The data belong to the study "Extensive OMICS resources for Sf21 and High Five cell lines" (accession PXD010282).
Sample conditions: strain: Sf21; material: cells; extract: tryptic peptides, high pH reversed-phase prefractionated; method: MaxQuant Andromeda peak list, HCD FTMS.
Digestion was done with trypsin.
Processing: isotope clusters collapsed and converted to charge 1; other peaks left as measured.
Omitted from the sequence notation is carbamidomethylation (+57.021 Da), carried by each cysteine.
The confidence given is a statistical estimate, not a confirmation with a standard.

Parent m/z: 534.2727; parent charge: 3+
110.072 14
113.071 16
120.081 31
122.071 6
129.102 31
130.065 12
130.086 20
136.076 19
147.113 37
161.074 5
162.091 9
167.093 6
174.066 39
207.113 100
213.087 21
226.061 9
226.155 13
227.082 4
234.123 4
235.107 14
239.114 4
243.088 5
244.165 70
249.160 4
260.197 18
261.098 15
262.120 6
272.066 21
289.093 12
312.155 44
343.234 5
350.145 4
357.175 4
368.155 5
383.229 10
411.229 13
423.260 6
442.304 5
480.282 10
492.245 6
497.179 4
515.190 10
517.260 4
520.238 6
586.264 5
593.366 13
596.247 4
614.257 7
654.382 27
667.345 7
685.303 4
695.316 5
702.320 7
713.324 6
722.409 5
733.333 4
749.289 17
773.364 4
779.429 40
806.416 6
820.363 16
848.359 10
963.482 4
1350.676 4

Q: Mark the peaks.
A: [(110.072, "H immonium"), (120.081, "F immonium"), (129.102, "y1-H2O"), (130.086, "y1-NH3"), (147.113, "y1"), (207.113, "a2"), (226.155, "y2-H2O"), (235.107, "b2"), (244.165, "y2"), (312.155, "VPD internal"), (343.234, "y3"), (350.145, "ETH-H2O internal"), (368.155, "ETH internal"), (442.304, "y4"), (515.190, "ETHM[Oxidation] internal"), (654.382, "y6"), (749.289, "b6"), (820.363, "a7"), (848.359, "b7")]

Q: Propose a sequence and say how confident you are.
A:
#1 SFETHM[Oxidation]VVPDVVPK: almost certain, 99%

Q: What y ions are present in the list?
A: y1, y2, y3, y4 and y6.